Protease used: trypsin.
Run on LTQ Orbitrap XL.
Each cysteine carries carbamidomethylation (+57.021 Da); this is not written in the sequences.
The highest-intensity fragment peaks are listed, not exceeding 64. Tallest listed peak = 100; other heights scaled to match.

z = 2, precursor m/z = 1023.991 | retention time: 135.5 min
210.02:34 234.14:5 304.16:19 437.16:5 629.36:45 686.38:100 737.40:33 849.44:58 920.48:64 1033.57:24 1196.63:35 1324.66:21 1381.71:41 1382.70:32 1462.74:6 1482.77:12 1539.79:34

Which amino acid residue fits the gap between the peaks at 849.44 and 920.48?
Delta = 71.04; match: alanine (A) (residue mass 71.04).

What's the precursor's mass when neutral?
2045.967 Da, calculated as (m/z − 1.00728) × 2.

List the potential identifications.
YSADAGTGGAYLAYGPGQISK (firm, 99%)

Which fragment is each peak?
234.14: y_2+ | 629.36: y_6+ | 686.38: y_7+ | 849.44: y_8+ | 920.48: y_9+ | 1033.57: y_10+ | 1196.63: y_11+ | 1324.66: y_13+ | 1381.71: y_14+ | 1482.77: y_15+ | 1539.79: y_16+ | 437.16: b_4+

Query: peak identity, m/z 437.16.
m/z 437.16 is identified as b_4+, representing the first 4 residues (YSAD), charge 1+.